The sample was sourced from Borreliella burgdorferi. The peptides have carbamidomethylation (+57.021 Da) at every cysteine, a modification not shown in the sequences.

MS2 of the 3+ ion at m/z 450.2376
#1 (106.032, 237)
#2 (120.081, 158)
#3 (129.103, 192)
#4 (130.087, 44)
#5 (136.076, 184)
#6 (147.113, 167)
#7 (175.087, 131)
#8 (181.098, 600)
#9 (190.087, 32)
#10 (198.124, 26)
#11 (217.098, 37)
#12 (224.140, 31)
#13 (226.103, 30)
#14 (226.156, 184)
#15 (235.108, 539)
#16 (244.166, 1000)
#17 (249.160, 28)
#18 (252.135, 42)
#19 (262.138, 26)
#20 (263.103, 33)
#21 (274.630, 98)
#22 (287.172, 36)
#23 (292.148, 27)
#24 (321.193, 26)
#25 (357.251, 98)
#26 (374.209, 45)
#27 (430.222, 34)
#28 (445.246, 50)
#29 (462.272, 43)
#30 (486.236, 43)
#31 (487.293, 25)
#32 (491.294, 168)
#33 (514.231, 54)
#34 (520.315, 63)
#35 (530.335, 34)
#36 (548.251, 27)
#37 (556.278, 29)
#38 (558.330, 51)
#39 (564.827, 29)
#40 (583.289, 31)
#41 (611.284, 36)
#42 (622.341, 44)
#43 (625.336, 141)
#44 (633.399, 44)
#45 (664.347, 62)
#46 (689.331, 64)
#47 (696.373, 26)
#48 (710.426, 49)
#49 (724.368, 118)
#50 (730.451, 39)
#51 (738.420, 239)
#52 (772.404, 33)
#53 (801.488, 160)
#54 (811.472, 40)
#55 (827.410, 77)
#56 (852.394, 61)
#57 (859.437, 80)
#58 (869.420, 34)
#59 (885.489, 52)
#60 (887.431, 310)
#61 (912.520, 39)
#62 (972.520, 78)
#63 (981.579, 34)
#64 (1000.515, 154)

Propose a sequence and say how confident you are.
[Acetyl]-FVAGMSRNSIPK [0.99]

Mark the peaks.
120.08 (imm(F)); 129.10 (y1-H2O); 130.09 (y1-NH3); 147.11 (y1); 190.09 (b1); 226.16 (y2-H2O); 244.17 (y2); 357.25 (y3); 548.25 (b5); 558.33 (y5)